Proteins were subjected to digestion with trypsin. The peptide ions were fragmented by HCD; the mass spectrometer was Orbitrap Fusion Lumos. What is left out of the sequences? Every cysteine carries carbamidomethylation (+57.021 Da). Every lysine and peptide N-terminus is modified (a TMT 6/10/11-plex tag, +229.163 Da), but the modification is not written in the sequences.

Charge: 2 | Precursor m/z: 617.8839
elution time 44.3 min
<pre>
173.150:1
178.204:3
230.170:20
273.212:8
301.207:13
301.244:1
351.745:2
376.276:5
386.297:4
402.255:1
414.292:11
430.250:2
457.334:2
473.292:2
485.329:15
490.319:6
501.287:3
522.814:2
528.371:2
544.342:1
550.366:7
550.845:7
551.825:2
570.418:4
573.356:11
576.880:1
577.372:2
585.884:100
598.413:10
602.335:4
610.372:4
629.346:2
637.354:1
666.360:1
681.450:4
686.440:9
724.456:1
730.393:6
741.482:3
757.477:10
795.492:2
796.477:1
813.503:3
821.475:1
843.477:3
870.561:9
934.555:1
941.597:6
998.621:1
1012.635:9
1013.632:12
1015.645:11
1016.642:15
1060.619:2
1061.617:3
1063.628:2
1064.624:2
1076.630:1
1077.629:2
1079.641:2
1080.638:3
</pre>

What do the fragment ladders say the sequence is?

Precursor at m/z 617.8839 and 2+, hence neutral mass 1233.753 Da.

y series from the C-terminal end, starting value H2O + H+ (19.018):
y1 376.276: +357.258 = K(+229.16)
y2 490.319: +114.043 = N
y3 637.354: +147.035 = M(+15.99)
y5 821.475: +184.121 = tentatively A + L/I, order unknown
y6 934.555: +113.080 = L/I
Interval from the last y ion to the full peptide (MH+): 300.21 = A with the terminal +229.16

b ladder, read from the N-terminal end, beginning with a proton (1.007):
b1 301.207: +300.200 = A with the terminal +229.16
b2 414.292: +113.085 = L/I
b3 485.329: +71.037 = A
b4 598.413: +113.084 = L/I
Subtracting water and the last b ion from MH+: 618.34 = a gap of unknown composition

Peptide matched to the spectrum: ALALM[+15.9949]NK, computed mass 1233.752 Da. The masses do not tell L from I, so that choice is not read from the ladders.

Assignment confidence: secure
Assignments:
230.170  intact tag
273.212  a(1)
301.207  b(1)
376.276  y(1)
386.297  a(2)
414.292  b(2)
457.334  a(3)
473.292  y(2)-NH3
485.329  b(3)
490.319  y(2)
570.418  a(4)
573.356  y(3)-CH4SO
585.884  prec-CH4SO^2+
598.413  b(4)
637.354  y(3)
681.450  b(5)-CH4SO
686.440  y(4)-CH4SO
757.477  y(5)-CH4SO
795.492  b(6)-CH4SO
821.475  y(5)
870.561  y(6)-CH4SO
934.555  y(6)